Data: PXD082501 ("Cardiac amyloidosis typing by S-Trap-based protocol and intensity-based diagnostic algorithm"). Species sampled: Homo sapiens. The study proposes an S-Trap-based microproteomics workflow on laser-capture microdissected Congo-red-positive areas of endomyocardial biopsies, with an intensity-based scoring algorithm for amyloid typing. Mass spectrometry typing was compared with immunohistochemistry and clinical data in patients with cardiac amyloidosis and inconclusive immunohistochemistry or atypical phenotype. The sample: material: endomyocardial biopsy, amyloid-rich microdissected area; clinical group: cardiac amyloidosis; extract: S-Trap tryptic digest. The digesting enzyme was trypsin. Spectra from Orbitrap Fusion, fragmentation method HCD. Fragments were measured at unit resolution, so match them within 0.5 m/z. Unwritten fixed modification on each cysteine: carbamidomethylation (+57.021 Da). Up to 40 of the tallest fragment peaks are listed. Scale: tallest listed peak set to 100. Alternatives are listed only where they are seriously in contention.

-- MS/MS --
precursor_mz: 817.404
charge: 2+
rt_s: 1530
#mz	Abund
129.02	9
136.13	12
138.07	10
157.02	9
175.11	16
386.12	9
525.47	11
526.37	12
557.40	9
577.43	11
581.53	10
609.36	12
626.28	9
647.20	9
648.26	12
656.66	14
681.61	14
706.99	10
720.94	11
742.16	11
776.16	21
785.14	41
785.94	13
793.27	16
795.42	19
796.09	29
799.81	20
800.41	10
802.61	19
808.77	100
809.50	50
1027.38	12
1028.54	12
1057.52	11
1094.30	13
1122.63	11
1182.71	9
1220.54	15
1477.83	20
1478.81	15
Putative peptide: RSAVYTQGSTAYSSR (prob. 0.99)
Molecular formula: C68H108N22O25
Theoretical neutral mass: 1632.7856 Da
Bonds covered: 6 of 14
Protein match: Myomesin-1 (MYOM1, P52179)
Residues: 35-49
Measured neutral mass: 1632.793 Da
Annotation: 129.02 a1; 136.13 imm Y; 175.11 y1; 386.12 y7²⁺ or a4; 526.37 b10²⁺; 577.43 b5; 808.77 precursor-H2O²⁺; 1057.52 y10; 1122.63 b11; 1220.54 y11; 1477.83 y14; 1478.81 y14+i